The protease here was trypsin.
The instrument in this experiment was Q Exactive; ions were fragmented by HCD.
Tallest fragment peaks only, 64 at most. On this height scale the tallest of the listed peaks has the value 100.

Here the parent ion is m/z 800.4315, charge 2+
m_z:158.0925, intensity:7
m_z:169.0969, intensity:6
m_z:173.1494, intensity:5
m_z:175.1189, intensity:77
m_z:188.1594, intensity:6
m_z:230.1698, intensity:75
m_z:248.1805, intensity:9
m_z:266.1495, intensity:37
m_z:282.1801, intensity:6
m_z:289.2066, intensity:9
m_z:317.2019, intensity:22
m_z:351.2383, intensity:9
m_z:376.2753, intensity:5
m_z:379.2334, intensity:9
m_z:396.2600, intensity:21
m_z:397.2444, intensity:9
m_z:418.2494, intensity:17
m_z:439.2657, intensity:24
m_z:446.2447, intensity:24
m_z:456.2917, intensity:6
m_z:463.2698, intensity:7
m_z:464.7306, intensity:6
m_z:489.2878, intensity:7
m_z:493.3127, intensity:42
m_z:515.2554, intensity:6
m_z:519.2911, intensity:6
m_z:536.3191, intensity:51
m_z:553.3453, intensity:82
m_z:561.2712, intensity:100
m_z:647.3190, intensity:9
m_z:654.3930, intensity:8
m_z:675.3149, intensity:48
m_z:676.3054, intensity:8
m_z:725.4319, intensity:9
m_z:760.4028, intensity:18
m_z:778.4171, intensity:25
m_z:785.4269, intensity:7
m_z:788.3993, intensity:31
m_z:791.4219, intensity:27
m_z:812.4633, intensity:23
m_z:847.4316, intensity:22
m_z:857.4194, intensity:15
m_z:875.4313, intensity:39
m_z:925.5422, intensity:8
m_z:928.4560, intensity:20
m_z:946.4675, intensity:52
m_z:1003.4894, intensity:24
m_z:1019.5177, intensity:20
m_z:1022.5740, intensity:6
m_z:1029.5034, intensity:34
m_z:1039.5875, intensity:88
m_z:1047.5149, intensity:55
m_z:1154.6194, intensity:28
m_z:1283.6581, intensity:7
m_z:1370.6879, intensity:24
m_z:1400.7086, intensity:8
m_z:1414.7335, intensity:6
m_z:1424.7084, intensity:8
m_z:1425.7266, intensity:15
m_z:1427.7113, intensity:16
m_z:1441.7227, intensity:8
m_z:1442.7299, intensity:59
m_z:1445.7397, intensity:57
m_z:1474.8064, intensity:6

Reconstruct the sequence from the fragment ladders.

For precursor m/z 800.4315 and charge 2+: neutral mass 1598.848 Da.

Take water plus a proton (19.018) as the start and read the y series from the C-terminus:
y1 175.1189: +156.1011 = R
y ion 456.2917: +281.1728 = residues left unassigned
y ion 553.3453: +97.0536 = P
y ion 654.3930: +101.0477 = T
y ion 725.4319: +71.0389 = A
y ion 812.4633: +87.0314 = S
y ion 925.5422: +113.0789 = L/I
y ion 1039.5875: +114.0453 = N
y ion 1154.6194: +115.0319 = D
y ion 1283.6581: +129.0387 = E
Last y ion to whole peptide (MH+): 316.20 = S with the terminal +229.16

Beginning at a proton (1.007), read the b ions from the N-terminus:
b1 317.2019: +316.1946 = S with the terminal +229.16
b2 446.2447: +129.0428 = E
b3 561.2712: +115.0265 = D
b4 675.3149: +114.0437 = N
b5 788.3993: +113.0844 = L/I
b6 875.4313: +87.0320 = S
b7 946.4675: +71.0362 = A
b8 1047.5149: +101.0474 = T

These steps get as far as (tmt)-SEDNLSATP[gap 281.1728]R, leaving the gaps open. Mass does not tell L from I, so L stands for either.

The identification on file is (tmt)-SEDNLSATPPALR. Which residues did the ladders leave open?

PAL accounts for the 281.1728 gap (calc. 281.174).
The peptide's calculated mass is 1598.847 Da.

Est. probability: 0.99
Interpreted peaks:
- y1-NH3, 158.09
- int PA, 169.10
- y1, 175.12
- tag ion, 230.17
- int PPA, 266.15
- int PAL, 282.18
- a1, 289.21
- b1, 317.20
- int PPAL, 379.23
- a2, 418.25
- y4-NH3, 439.27
- b2, 446.24
- y4, 456.29
- y5-NH3, 536.32
- y5, 553.35
- b3, 561.27
- a4, 647.32
- y6, 654.39
- b4, 675.31
- y7, 725.43
- a5, 760.40
- b5, 788.40
- p-H2O²⁺, 791.42
- y8, 812.46
- a6, 847.43
- b6-H2O, 857.42
- b6, 875.43
- y9, 925.54
- b7-H2O, 928.46
- b7, 946.47
- a8, 1019.52
- b8-H2O, 1029.50
- y10, 1039.59
- b8, 1047.51
- y11, 1154.62
- y12, 1283.66